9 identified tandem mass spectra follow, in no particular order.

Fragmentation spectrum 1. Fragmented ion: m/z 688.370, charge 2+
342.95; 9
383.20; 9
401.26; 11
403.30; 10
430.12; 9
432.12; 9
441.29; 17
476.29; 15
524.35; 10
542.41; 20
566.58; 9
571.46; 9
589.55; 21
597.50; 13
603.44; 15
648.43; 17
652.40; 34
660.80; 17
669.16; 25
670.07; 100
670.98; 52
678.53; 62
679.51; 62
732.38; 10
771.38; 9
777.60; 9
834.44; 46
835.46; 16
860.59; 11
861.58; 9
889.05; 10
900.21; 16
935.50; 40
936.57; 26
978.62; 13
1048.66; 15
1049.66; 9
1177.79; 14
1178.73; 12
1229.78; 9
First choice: VVELTGETATDLK (prob. 0.99)
PTMs: none
Monoisotopic mass: 1374.7242 Da
Share of listed intensity explained: 31%
Bonds covered: 7 of 12
Matched peaks:
441.29 → b4
476.29 → y4
524.35 → b5-H2O
542.41 → b5
589.55 → y11 2+
648.43 → y6
834.44 → y8
835.46 → y8 iso1
935.50 → y9
936.57 → y9 iso1
1048.66 → y10
1049.66 → y10 iso1
1229.78 → b12

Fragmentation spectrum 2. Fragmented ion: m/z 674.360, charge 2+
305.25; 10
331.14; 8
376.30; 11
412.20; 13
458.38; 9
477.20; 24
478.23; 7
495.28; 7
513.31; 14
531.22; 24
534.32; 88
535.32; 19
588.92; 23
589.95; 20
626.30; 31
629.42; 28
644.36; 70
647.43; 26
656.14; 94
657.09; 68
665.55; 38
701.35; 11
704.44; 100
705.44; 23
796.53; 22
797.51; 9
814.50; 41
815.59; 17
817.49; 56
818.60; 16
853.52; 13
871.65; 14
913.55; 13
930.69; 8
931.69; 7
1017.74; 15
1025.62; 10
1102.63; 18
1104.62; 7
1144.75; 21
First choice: DAGSSLLGIGTATGK (prob. 0.99)
PTMs: none
Monoisotopic mass: 1346.7042 Da
Share of listed intensity explained: 74%
Bonds covered: 10 of 14
Matched peaks:
305.25 → y3
331.14 → b4
376.30 → y4
477.20 → y5
478.23 → y5 iso1
513.31 → b6-H2O
531.22 → b6
534.32 → y6
535.32 → y6 iso1
626.30 → b7-H2O
629.42 → y7-H2O
644.36 → b7
647.43 → y7
665.55 → precursor-H2O 2+
701.35 → b8
704.44 → y8
705.44 → y8 iso1
796.53 → b9-H2O
797.51 → b9-H2O iso1
814.50 → b9
815.59 → b9 iso1
817.49 → y9
818.60 → y9 iso1
853.52 → b10-H2O
913.55 → y10-NH3
930.69 → y10
1017.74 → y11
1025.62 → b12-H2O
1104.62 → y12
1144.75 → b13 or y13-NH3

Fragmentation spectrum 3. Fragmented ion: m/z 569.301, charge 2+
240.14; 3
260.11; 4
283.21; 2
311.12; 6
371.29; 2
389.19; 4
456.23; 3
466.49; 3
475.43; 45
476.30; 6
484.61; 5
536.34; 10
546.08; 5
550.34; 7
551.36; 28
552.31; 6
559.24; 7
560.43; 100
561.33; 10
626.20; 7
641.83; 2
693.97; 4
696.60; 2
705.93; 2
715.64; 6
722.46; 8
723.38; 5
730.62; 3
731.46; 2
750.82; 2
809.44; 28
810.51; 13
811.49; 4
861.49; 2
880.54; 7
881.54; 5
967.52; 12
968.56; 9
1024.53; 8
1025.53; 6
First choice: LGSASWFELK (prob. 0.99)
PTMs: none
Monoisotopic mass: 1136.5866 Da
Share of listed intensity explained: 69%
Bonds covered: 8 of 9
Protein: Glycoside hydrolase family 28 family protein (D5086_0000261560, A0A4U5NN75)
Residues: 278-287
Matched peaks:
240.14 → b3-H2O
260.11 → y2
311.12 → b4-H2O
371.29 → y3-H2O
389.19 → y3
475.43 → y8-H2O 2+
536.34 → y4
560.43 → precursor-H2O 2+
722.46 → y5
809.44 → y6
810.51 → y6 iso1
880.54 → y7
881.54 → y7 iso1
967.52 → y8
968.56 → y8 iso1
1024.53 → y9
1025.53 → y9 iso1

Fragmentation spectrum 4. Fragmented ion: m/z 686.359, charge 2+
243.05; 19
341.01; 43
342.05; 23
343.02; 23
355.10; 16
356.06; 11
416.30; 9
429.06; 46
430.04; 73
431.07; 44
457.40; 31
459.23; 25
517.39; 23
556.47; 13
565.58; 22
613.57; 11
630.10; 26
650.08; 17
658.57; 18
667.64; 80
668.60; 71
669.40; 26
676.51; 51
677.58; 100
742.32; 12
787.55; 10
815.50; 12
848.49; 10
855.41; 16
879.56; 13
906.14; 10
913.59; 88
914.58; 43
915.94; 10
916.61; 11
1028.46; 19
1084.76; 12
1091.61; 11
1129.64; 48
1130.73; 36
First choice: IETDPADLTQLR (prob. 0.99)
PTMs: none
Monoisotopic mass: 1370.7042 Da
Share of listed intensity explained: 44%
Bonds covered: 7 of 11
Matched peaks:
243.05 → b2
416.30 → y3
457.40 → y8 2+
459.23 → b4
517.39 → y4
556.47 → b5 or y10-H2O 2+
565.58 → y10 2+
677.58 → precursor-H2O 2+
742.32 → b7
855.41 → b8
913.59 → y8
914.58 → y8 iso1
1028.46 → y9
1084.76 → b10
1129.64 → y10
1130.73 → y10 iso1

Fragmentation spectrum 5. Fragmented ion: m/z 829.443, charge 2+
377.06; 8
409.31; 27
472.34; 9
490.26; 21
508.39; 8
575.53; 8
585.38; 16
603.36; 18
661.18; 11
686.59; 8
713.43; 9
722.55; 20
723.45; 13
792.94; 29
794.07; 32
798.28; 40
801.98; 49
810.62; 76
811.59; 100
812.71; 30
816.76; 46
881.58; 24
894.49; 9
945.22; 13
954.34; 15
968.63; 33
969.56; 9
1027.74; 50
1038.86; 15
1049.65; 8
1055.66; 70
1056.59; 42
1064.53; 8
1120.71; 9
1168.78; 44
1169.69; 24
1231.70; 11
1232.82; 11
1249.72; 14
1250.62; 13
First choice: ITAGFISSSANTVYVK (prob. 0.99)
PTMs: none
Monoisotopic mass: 1656.8723 Da
Share of listed intensity explained: 43%
Bonds covered: 8 of 15
Matched peaks:
409.31 → y3
472.34 → b5-H2O
490.26 → b5
508.39 → y4
575.53 → a6
585.38 → b6-H2O
603.36 → b6
722.55 → y14 2+
881.58 → y8
968.63 → y9
969.56 → y9 iso1
1049.65 → b11
1055.66 → y10
1056.59 → y10 iso1
1168.78 → y11
1169.69 → y11 iso1
1231.70 → b13-H2O
1232.82 → b13-NH3
1249.72 → b13
1250.62 → b13 iso1

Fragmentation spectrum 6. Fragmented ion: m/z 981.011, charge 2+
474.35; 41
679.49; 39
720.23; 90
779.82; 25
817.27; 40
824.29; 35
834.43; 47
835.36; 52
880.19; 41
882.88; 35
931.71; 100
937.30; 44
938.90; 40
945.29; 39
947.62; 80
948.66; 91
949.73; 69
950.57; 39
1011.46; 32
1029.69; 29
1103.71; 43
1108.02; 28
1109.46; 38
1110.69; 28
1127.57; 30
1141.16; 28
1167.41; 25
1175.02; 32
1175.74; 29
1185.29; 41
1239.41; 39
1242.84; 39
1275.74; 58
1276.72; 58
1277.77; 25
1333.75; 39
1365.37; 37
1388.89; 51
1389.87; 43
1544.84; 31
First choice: VPGYGVLTNIINGGLEC(+57.02)GK (prob. 0.85); alternatively VPGYGVITNIINGGIEC(+57.02)GK (prob. 0.15)
The sequence fits with Ile and with Leu.
PTMs: carbamidomethylation on C17
Monoisotopic mass: 1960.0088 Da
Share of listed intensity explained: 36%
Bonds covered: 8 of 18
Matched peaks, taking the likeliest candidate:
474.35 → b5
720.23 → y7
834.43 → y8
931.71 → y18 2+
947.62 → y9
1127.57 → b11
1275.74 → y12
1276.72 → y12 iso1
1388.89 → y13
1389.87 → y13 iso1
1544.84 → y15

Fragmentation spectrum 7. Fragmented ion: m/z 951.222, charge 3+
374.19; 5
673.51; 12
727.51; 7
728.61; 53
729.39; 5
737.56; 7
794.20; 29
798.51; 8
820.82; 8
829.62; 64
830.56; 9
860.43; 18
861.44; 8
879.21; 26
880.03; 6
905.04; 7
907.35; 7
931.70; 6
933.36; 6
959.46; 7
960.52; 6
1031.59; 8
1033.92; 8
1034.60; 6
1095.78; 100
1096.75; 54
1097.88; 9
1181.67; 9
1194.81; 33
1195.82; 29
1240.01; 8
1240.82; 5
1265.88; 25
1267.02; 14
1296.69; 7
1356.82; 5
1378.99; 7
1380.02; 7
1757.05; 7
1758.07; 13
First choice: FGTENPTIVAGSVTVLAVPLVLSLVLNK (prob. 0.90)
PTMs: none
Monoisotopic mass: 2850.6470 Da
Share of listed intensity explained: 83%
Bonds covered: 9 of 27
Matched peaks:
374.19 → y3
673.51 → y6
728.61 → b15-H2O 2+
737.56 → b15 2+
794.20 → b16 2+
820.82 → b17-H2O 2+
829.62 → b17 2+
860.43 → b8
861.44 → b8 iso1
879.21 → b18 2+
959.46 → b9
1033.92 → b21 2+
1095.78 → y10
1096.75 → y10 iso1
1181.67 → b24-H2O 2+ or b24-NH3 2+
1194.81 → y11
1195.82 → y11 iso1
1240.01 → b25 2+
1265.88 → y12
1267.02 → y12 iso1
1356.82 → b14-H2O
1378.99 → y13
1380.02 → y13 iso1
1757.05 → b18

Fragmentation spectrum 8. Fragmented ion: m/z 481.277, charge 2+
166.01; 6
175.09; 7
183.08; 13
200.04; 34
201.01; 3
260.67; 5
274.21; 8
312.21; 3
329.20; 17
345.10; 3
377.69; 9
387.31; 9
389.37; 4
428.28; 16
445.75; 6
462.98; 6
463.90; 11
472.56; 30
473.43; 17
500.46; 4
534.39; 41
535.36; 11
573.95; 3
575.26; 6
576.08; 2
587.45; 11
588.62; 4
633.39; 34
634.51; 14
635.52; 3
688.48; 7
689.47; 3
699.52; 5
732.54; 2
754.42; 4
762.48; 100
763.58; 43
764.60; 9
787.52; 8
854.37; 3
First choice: AQEVFLVR (prob. 0.99)
PTMs: none
Monoisotopic mass: 960.5393 Da
Share of listed intensity explained: 78%
Bonds covered: 7 of 7
Matched peaks:
175.09 → y1
183.08 → b2-NH3
200.04 → b2
274.21 → y2
312.21 → b3-NH3
329.20 → b3
387.31 → y3
428.28 → b4
445.75 → y7 2+
472.56 → precursor-H2O 2+
534.39 → y4
535.36 → y4 iso1
575.26 → b5
576.08 → b5 iso1
633.39 → y5
634.51 → y5 iso1
688.48 → b6
689.47 → b6 iso1
762.48 → y6
763.58 → y6 iso1
787.52 → b7

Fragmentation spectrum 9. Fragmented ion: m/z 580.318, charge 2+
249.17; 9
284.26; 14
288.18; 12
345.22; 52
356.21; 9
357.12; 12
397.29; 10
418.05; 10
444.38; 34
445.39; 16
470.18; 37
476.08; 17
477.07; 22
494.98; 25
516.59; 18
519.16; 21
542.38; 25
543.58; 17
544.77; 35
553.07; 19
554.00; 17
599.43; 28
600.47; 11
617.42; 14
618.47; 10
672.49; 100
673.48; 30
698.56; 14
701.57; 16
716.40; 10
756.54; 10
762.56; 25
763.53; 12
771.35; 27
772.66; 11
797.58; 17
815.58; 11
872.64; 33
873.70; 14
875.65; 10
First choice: TGETVDIVGLR (prob. 0.99)
PTMs: none
Monoisotopic mass: 1158.6245 Da
Share of listed intensity explained: 44%
Bonds covered: 4 of 10
Protein: Elongation factor Tu (D5086_0000175530, A0A4U5PUN4)
Residues: 323-333
Matched peaks:
288.18 → b3 or y2
345.22 → y3
444.38 → y4
470.18 → b5-H2O
672.49 → y6
673.48 → y6 iso1
698.56 → b7-H2O
716.40 → b7
797.58 → b8-H2O
815.58 → b8
872.64 → y8
873.70 → y8 iso1

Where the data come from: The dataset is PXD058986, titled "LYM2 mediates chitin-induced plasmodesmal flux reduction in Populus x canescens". The material is from Populus tremula x Populus alba. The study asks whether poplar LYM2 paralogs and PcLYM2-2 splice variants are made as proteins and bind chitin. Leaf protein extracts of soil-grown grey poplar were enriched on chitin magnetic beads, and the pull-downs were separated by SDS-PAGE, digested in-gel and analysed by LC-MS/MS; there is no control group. Leaf extract chitin magnetic-bead pull-down, SDS-PAGE, excised gel region in-gel trypsin digest, C18 stage tip; nanoLC on Acclaim PepMap RSLC, Orbitrap Velos Pro, data-dependent top15 CID in ion trap (MaxQuant peak lists). The digest was prepared with trypsin. Spectrometer: LTQ Orbitrap Velos. Fragments were measured at unit resolution, so match them within 0.5 m/z.